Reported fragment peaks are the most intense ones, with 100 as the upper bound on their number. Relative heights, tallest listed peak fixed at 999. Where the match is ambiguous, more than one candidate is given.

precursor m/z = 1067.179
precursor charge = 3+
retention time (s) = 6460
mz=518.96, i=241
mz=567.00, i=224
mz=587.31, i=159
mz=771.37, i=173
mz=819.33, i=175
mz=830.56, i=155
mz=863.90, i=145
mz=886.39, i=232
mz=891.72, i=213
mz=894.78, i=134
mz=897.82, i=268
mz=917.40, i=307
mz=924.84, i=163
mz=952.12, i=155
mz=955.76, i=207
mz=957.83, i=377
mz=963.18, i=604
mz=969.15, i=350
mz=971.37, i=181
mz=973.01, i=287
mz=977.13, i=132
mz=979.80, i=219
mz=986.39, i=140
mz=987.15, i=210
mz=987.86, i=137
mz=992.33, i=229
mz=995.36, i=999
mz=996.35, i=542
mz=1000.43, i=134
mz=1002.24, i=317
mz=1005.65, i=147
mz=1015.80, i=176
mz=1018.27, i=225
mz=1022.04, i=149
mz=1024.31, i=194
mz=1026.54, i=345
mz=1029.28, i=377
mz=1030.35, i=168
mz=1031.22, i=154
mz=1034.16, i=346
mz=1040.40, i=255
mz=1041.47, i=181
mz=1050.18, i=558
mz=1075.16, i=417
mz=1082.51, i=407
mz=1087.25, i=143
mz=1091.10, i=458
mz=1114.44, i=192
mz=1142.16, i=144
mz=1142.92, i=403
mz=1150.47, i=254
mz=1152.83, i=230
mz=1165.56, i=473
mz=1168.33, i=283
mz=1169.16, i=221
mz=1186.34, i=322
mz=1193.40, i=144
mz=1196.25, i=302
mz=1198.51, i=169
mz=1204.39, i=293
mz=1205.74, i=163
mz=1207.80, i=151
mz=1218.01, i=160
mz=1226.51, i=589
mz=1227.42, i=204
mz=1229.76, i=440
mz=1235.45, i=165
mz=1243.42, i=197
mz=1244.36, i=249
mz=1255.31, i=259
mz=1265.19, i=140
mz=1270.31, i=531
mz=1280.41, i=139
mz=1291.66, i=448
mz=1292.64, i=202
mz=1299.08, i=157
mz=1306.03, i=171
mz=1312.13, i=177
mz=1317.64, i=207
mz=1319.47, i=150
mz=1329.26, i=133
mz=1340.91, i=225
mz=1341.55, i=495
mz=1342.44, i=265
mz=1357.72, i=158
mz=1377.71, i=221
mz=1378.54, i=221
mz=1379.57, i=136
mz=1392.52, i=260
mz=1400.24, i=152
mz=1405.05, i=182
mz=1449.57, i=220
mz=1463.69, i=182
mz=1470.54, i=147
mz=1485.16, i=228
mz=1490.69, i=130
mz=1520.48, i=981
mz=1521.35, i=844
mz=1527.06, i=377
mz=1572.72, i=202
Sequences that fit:
- NYDGDVQSDILAQGFGSLGLMTSVLVCPDGK | 60%
- something else | 40%
Annotation: 1341.55 [b26^2+], 1291.66 [b12 or b25^2+], 1082.51 [b21-18^2+], 1527.06 [b30^2+], 917.40 [y9], 830.56 [y8], 1142.16 [b22^2+]

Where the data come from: Protease for the digest: trypsin. The peptide ions were fragmented by CID. Fragment m/z values are accurate only to about 0.5.